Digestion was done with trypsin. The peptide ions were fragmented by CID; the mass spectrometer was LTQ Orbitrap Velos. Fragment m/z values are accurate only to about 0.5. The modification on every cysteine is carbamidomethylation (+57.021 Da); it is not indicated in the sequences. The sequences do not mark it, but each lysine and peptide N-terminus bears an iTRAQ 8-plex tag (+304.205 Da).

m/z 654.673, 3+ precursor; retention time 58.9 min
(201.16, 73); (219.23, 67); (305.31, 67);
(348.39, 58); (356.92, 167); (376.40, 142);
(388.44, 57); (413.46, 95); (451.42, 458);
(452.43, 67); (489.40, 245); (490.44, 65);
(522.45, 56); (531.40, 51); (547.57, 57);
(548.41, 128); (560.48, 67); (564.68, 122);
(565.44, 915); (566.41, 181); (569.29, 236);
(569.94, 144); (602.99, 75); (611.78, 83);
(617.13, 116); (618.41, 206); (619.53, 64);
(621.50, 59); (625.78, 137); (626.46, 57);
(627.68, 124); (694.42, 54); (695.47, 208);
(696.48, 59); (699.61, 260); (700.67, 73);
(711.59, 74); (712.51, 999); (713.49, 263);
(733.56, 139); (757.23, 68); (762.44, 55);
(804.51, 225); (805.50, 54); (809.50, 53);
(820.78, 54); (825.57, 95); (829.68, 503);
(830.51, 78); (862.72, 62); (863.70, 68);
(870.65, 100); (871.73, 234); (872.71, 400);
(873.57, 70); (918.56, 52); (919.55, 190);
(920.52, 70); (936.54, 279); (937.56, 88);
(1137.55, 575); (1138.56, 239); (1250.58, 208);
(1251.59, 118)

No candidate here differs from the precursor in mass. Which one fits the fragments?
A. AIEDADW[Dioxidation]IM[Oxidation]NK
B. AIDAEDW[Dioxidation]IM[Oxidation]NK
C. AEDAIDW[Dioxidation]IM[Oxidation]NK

Answer: A
In terms of matched b and y ions, the counts are 15 for A, 13 for B and 12 for C.

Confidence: 90%
Peak labels: a1 at 348.39, y3++ at 356.92, b1 at 376.40, y4++ at 413.46, y1 at 451.42, y1 isotope at 452.43, b2 at 489.40, b2 isotope at 490.44, y5++ at 522.45, y2-NH3 at 548.41, b7-H2O++ at 560.48, y2 at 565.44, y2 isotope at 566.41, b7++ at 569.29, b8-H2O++ at 617.13, b3 at 618.41, b3 isotope at 619.53, b8++ at 625.78, y3-H2O at 694.42, y3-NH3 at 695.47, y3-NH3 isotope at 696.48, b9++ at 699.61, y3 at 712.51, y3 isotope at 713.49, b4 at 733.56, b5 at 804.51, b5 isotope at 805.50, y4 at 825.57, b6 at 919.55, b6 isotope at 920.52, b7 at 1137.55, b7 isotope at 1138.56, b8 at 1250.58, b8 isotope at 1251.59